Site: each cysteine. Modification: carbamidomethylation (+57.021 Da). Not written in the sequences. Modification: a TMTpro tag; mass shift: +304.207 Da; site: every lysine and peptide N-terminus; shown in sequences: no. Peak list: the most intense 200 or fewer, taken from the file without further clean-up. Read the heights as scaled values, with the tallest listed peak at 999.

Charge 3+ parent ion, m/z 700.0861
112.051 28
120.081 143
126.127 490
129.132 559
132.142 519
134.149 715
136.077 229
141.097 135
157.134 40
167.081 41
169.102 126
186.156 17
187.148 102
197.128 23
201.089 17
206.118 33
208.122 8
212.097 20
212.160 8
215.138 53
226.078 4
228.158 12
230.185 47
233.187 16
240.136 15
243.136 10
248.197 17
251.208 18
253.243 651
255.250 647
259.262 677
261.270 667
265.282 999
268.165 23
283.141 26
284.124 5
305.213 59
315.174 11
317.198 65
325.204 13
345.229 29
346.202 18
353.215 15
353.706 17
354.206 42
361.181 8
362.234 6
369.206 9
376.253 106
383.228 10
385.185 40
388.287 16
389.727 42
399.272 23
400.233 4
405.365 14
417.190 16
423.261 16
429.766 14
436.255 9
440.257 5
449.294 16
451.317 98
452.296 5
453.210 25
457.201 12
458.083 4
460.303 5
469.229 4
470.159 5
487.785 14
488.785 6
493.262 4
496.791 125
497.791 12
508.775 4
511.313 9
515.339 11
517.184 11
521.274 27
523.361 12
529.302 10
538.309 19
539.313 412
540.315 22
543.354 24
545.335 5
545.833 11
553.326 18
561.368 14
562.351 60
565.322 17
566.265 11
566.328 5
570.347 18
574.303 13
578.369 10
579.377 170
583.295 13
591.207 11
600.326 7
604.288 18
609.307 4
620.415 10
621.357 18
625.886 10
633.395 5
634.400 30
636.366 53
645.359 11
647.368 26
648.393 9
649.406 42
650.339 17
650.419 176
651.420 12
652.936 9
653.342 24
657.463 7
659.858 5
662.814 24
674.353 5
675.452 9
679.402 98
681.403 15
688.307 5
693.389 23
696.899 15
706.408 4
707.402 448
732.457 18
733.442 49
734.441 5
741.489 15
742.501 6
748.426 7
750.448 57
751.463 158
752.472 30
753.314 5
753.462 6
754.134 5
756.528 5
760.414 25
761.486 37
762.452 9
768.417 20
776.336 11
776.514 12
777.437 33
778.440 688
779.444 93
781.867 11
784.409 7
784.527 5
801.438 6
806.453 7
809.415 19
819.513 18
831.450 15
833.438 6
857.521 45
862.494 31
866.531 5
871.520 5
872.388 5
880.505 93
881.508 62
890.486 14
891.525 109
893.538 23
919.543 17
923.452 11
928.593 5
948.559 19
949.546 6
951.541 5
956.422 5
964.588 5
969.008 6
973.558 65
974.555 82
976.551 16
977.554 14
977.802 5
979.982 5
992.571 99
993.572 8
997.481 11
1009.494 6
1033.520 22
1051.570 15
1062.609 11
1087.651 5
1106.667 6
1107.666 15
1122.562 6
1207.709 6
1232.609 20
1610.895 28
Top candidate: AYPAAITILETAQK, 0.99
Mods: only the fixed ones
Elemental formula: C84[13C]14H162N18[15N]4O27
Theoretical neutral mass: 2097.2331 Da
Precursor mass error: +1.6 ppm
Share of listed intensity explained: 46%
Bond coverage: 12 of 13
Precursor neutral mass: 2097.236 Da
Peak annotations: 126.127 (reporter ion) | 129.132 (reporter ion) | 132.142 (reporter ion) | 134.149 (reporter ion) | 136.077 (imm. Y) | 240.136 (int. PAA) | 305.213 (whole tag) | 317.198 (y3-NH3++) | 353.215 (int. PAAI) | 376.253 (b1+) | 451.317 (y1+) | 511.313 (a2+) | 539.313 (b2+) | 540.315 (b2+ isotope) | 561.368 (y2-H2O+) | 562.351 (y2-NH3+) | 579.377 (y2+) | 636.366 (b3+) | 650.419 (y3+) | 651.420 (y3+ isotope) | 707.402 (b4+) | 750.448 (a5+) | 751.463 (y4+) | 752.472 (y4+ isotope) | 778.440 (b5+) | 779.444 (b5+ isotope) | 862.494 (y5-H2O+) | 880.505 (y5+) | 881.508 (y5+ isotope) | 891.525 (b6+) | 974.555 (b7-H2O+) | 992.571 (b7+) | 993.572 (b7+ isotope) | 1087.651 (b8-H2O+) | 1106.667 (y7+) | 1207.709 (y8+)

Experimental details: The specimen is from Cricetulus griseus. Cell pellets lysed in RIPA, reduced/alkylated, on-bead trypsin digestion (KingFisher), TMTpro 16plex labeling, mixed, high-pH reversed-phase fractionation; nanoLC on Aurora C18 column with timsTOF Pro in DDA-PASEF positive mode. Recorded for this sample: run type: fraction series; strain: CHO-K1 GS; material: cells; extract: tryptic peptides, high pH reversed-phase fraction; fraction: fraction 3. Protease for the digest: trypsin. Acquisition was done on timsTOF Pro.